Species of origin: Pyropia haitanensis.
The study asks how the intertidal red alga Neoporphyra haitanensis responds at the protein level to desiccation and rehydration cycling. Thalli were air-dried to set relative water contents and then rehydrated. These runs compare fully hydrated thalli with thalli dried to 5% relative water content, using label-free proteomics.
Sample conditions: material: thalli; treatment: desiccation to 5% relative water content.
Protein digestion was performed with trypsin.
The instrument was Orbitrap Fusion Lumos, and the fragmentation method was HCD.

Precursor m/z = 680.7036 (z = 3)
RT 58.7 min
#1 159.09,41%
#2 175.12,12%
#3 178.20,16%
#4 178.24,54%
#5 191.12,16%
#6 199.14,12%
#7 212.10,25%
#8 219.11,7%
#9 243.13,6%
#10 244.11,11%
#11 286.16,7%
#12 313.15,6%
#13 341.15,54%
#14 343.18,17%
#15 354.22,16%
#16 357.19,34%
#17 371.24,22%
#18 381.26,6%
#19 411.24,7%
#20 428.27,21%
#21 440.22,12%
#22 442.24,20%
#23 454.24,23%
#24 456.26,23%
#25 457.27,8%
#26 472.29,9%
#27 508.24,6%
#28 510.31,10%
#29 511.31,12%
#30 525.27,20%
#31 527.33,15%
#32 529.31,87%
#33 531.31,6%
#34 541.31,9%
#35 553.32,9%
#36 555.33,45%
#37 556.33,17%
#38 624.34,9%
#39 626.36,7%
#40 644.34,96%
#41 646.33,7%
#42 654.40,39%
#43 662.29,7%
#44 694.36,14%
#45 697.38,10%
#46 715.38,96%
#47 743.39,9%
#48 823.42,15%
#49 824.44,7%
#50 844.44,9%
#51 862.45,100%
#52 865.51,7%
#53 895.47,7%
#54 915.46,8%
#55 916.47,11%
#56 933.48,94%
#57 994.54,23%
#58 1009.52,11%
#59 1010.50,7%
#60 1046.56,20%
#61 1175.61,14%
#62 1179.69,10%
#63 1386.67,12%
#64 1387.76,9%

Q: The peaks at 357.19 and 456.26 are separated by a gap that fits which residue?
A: Delta = 99.07; match: valine (V) (residue mass 99.07).

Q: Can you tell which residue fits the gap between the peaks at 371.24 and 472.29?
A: Delta = 101.05; match: threonine (T) (residue mass 101.05).

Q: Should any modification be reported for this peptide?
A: No, there is none to report.

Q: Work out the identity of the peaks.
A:
175.12: y1
371.24: y3
472.29: y4
529.31: y5
644.34: y6
715.38: y7
862.45: y8
933.48: y9
1046.56: y10
1175.61: y11
743.39: y14++
357.19: b3
456.26: b4
555.33: b5
654.40: b6
865.51: b8
994.54: b9
354.22: y3-NH3
511.31: y5-H2O
844.44: y8-H2O
916.47: y9-NH3
428.27: a4
527.33: a5
191.12: internal-AF-CO
199.14: internal-VV
212.10: internal-PN
219.11: internal-AF
243.13: internal-EL
244.11: internal-GW
341.15: internal-PNE
343.18: internal-GWV
440.22: internal-VPNE
525.27: internal-PNELA
159.09: imm(W)

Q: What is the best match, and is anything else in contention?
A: LGWVVVPNELAFADGTPVR (prob. 99%)